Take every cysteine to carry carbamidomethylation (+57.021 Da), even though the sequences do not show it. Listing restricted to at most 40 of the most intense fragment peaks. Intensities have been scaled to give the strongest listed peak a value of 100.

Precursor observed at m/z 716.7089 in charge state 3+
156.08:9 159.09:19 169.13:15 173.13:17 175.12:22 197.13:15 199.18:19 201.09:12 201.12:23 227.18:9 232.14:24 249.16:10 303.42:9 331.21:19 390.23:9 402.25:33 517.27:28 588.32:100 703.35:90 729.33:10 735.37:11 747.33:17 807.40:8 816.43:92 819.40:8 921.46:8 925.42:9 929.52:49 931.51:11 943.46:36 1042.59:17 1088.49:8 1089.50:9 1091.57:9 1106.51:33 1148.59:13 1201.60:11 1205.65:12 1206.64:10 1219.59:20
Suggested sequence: EKAETGMPVYLLLDWAVGR (99%)
Mods: none | Chemical formula: C98H154N24O28S | Mass error: -1.7 ppm | Explained intensity: 79% | Bonds covered: 11 of 18 | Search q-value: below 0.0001 | From protein: Cardiolipin synthase (BATR1942_16555, A0ABM5M1Y3) | Residues: 91-109 | Organism: Bacillus atrophaeus | Order not fixed by the main ion series: E1-M7, P8-V9
Fragment annotation: immonium W at 159.09 | internal PV-CO at 169.13 | y1 at 175.12 | internal PV at 197.13 | internal LL-CO at 199.18 | internal AE at 201.09 | internal LL at 227.18 | y2 at 232.14 | y3 at 331.21 | internal YLL at 390.23 | y4 at 402.25 | y5 at 588.32 | y6 at 703.35 | b7-H2O at 729.33 | b7 at 747.33 | y7 at 816.43 | y8 at 929.52 | b9 at 943.46 | y9 at 1042.59 | b10-H2O at 1088.49 | b10-NH3 at 1089.50 | b10 at 1106.51 | b11-H2O at 1201.60 | y10 at 1205.65 | b11 at 1219.59

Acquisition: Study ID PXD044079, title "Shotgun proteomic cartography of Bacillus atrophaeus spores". Sample species: Bacillus atrophaeus ATCC 9372. Recorded for this sample: strain: ATCC 9372; material: spores; extract: SDS-PAGE single band, trypsin digest. The proteins underwent trypsin digestion. Recorded on Q Exactive HF.